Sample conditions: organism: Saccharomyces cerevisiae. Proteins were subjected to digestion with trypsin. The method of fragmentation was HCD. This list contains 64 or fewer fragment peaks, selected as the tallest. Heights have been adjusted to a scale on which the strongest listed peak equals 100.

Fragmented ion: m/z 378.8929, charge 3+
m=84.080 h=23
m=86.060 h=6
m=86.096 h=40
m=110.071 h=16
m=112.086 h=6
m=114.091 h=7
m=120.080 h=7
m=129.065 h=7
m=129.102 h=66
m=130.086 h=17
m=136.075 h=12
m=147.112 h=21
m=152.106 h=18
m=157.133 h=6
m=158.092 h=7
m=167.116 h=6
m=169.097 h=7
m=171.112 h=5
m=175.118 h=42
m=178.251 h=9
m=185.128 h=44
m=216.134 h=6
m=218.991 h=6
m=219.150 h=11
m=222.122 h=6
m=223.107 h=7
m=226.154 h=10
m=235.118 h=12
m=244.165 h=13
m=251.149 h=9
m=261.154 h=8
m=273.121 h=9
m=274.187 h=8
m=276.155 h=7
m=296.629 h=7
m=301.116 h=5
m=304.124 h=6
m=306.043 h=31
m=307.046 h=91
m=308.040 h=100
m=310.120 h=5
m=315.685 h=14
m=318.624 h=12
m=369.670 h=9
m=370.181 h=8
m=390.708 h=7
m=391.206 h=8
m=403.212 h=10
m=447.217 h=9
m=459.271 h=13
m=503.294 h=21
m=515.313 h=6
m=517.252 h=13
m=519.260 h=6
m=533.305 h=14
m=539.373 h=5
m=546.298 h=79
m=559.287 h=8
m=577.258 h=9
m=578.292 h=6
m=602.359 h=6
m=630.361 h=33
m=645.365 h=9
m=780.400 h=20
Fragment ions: 147.11 y1 +K | 261.15 y2 +N | 447.22 y4 +GE | 546.30 y5 +V | 780.40 y7 +PH | 390.71 y7(2+) | 129.10 y1-18 | 130.09 y1-17 | 301.12 int(GEN) | 391.21 int(PHVG) | 84.08 Imm-K-17 | 86.10 Imm-L/I | 110.07 Imm-H
Proposed peptide: ILKPHVGENK
Assignment confidence: 98%
Runners-up: n/a
PTMs: none
Calculated monoisotopic mass: 1133.6557 Da
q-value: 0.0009
Residues whose order the peaks leave open: I1-K3, P4-H5, G7-E8